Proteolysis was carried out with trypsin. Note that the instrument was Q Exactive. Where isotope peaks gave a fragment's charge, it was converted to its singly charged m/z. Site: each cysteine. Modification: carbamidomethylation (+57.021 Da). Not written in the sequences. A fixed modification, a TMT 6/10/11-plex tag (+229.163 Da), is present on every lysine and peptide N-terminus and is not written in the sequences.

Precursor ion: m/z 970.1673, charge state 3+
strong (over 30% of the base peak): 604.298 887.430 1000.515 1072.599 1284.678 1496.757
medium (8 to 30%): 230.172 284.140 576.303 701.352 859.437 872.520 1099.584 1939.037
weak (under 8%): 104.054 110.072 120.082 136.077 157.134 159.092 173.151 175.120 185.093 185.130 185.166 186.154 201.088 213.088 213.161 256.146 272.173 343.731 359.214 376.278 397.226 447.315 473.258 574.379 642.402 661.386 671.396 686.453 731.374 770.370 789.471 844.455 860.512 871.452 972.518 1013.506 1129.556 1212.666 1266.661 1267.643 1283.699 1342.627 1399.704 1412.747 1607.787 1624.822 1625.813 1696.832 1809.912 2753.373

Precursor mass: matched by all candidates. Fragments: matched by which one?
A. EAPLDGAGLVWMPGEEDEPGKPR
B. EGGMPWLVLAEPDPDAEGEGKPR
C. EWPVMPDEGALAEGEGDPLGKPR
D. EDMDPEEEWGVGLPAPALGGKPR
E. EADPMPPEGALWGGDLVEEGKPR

(B)
Ion matches (b and y): 6 for A, 23 for B, 5 for C, 5 for D and 5 for E.

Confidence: 0.99
Fragment ions:
104.054  imm(M)
157.134  internal LA-CO
159.092  imm(W)
175.120  y1
185.093  internal PD-CO
185.130  internal LA
185.166  internal LV-CO
201.088  internal AE
213.088  internal PD
213.161  internal LV
230.172  intact tag
256.146  internal PW-CO
272.173  y2
284.140  internal PW
343.731  y4^2
359.214  b1
397.226  internal PWL
473.258  b3
576.303  a4
604.298  b4
686.453  y4
701.352  b5
859.437  a6
872.520  y6
887.430  b6
972.518  a7
1000.515  b7
1072.599  y8
1099.584  b8
1212.666  b9
1266.661  y10-H2O
1267.643  y10-NH3
1283.699  b10
1284.678  y10
1399.704  y11
1412.747  b11
1496.757  y12
1607.787  y13-H2O
1624.822  b13
1625.813  y13
1696.832  y14
1809.912  y15